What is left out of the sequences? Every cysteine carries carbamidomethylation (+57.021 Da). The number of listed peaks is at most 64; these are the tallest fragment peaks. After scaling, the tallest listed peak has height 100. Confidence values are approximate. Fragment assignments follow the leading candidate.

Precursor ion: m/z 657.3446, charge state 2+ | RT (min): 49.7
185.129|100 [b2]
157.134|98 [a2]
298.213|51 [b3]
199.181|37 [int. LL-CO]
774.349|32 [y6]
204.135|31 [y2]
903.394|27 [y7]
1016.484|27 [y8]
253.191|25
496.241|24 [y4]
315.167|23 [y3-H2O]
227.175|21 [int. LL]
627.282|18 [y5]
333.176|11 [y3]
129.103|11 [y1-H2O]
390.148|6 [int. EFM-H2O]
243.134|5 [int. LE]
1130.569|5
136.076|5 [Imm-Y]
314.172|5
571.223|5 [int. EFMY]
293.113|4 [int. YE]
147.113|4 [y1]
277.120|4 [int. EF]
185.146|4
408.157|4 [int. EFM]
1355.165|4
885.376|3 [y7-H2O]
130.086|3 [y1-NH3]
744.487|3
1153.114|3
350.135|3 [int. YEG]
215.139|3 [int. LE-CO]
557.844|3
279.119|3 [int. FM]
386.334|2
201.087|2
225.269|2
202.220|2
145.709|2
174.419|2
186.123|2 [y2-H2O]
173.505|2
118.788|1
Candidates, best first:
1) ALLLEFMYEGK (0.99)
Modifications: none; Chemical formula: C62H96N12O17S; Theoretical neutral mass: 1312.6737 Da; Precursor error: +0.7 ppm; Explained intensity: 89%; Protein match: Zinc finger and BTB domain-containing protein 18 (ZBTB18, Q99592); Protein positions: 76-86; Species: Homo sapiens; Measured neutral mass: 1312.675 Da; Stretches of unproven order: A1-L2

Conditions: The sample material stems from Homo sapiens. Fragmentation was carried out by HCD.